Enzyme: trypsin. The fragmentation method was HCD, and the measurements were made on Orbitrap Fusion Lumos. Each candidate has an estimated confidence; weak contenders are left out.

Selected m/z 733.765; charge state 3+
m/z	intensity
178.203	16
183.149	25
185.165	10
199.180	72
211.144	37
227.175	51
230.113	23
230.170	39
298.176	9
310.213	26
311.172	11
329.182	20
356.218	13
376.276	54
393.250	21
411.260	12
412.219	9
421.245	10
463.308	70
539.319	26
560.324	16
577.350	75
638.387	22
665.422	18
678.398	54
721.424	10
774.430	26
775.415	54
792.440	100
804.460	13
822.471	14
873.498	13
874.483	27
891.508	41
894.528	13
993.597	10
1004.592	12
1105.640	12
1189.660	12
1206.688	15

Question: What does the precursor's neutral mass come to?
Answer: 2198.273 Da, the result of (m/z minus 1.00728) times 3.

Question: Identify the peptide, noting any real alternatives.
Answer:
1) LLEPLVTQVTTLVNTNSK(tmt) 99%

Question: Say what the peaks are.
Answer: 183.15 (internal PL-CO), 199.18 (a2+), 211.14 (internal PL), 227.18 (b2+), 230.11 (internal TQ), 230.17 (whole tag), 310.21 (internal PLV), 311.17 (internal VTQ-H2O), 329.18 (internal VTQ), 356.22 (b3+), 376.28 (y1+), 411.26 (internal PLVT), 463.31 (y2+), 539.32 (internal PLVTQ), 560.32 (y3-NH3+), 577.35 (y3+), 638.39 (internal PLVTQV), 665.42 (b6+), 678.40 (y4+), 774.43 (y5-H2O+), 775.42 (y5-NH3+), 792.44 (y5+), 873.50 (y6-H2O+), 874.48 (y6-NH3+), 891.51 (y6+), 894.53 (b8+), 993.60 (b9+), 1004.59 (y7+), 1105.64 (y8+), 1189.66 (y9-NH3+), 1206.69 (y9+)